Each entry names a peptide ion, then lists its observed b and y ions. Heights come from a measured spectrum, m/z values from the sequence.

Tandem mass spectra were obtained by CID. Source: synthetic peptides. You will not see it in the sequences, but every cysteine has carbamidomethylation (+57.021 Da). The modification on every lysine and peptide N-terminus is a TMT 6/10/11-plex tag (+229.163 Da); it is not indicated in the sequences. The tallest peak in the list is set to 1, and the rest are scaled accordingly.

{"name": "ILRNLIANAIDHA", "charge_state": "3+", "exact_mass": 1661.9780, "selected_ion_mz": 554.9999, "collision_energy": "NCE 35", "m_z": [227.114,306.723,342.141,343.254,363.745,420.287,455.225,456.338,476.829,512.347,526.262,569.369,604.887,661.430,711.342,718.943], "i": [0.040,0.020,0.020,0.020,0.010,0.010,0.010,0.070,0.030,0.030,0.250,0.070,0.200,0.160,0.020,1.000], "ann": ["y2","b3++","y3","b1","b4++","b5++","y4","b2","b6++","b7++","y5","b8++","b9++","b10++","y7","b11++"]}

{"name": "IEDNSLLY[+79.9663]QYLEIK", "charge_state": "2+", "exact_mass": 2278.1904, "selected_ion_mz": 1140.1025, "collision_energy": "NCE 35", "m_z": [343.254,376.276,472.297,489.360,587.324,618.402,633.323,689.865,701.367,731.486,746.407,788.399,789.923,846.944,894.550,901.483,904.458,968.979,1014.567,1022.608,1257.597,1265.638,1378.722,1385.655,1491.806,1548.719,1578.838,1661.802,1692.881,1790.845,1807.908,1903.929,1936.951], "i": [0.150,0.830,0.230,0.460,1.000,0.400,0.130,0.080,0.290,0.310,0.090,0.380,0.150,0.060,0.480,0.540,0.210,0.280,0.580,0.630,0.490,0.430,0.490,0.360,0.310,0.250,0.250,0.250,0.670,0.370,0.200,0.260,0.070], "ann": ["b1","y1","b2","y2","b3","y3","y7++","y8++","b4","y4","y9++","b5","y10++","y11++","y5","b6","y12++","y13++","b7","y6","b8","y7","y8","b9","y9","b10","y10","b11","y11","b12","y12","b13","y13"]}

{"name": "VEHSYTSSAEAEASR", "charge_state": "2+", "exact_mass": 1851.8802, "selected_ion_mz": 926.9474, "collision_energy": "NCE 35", "m_z": [329.239,333.188,458.281,462.231,517.261,533.268,560.777,595.340,596.296,660.817,662.310,682.372,696.336,698.310,733.348,760.857,762.832,796.375,820.380,839.892,845.435,907.412,946.483,1008.459,1033.515,1120.547,1171.523,1191.584,1258.555,1320.627,1391.664,1395.614,1520.707,1524.656,1591.744,1678.776], "i": [0.290,0.190,0.780,0.030,0.040,0.550,0.050,0.390,0.110,0.290,0.090,0.400,0.230,0.090,0.140,0.140,0.040,0.090,0.220,0.120,0.300,0.350,0.100,0.520,0.080,0.050,0.640,0.120,0.990,0.460,0.100,1.000,0.270,0.580,0.060,0.120], "ann": ["b1","y3","b2","y4","b7++","y5","b8++","b3","b9++","b10++","y6","b4","b11++","y13++","y7","b12++","y14++","b13++","y8","b14++","b5","y9","b6","y10","b7","b8","y11","b9","y12","b10","b11","y13","b12","y14","b13","b14"]}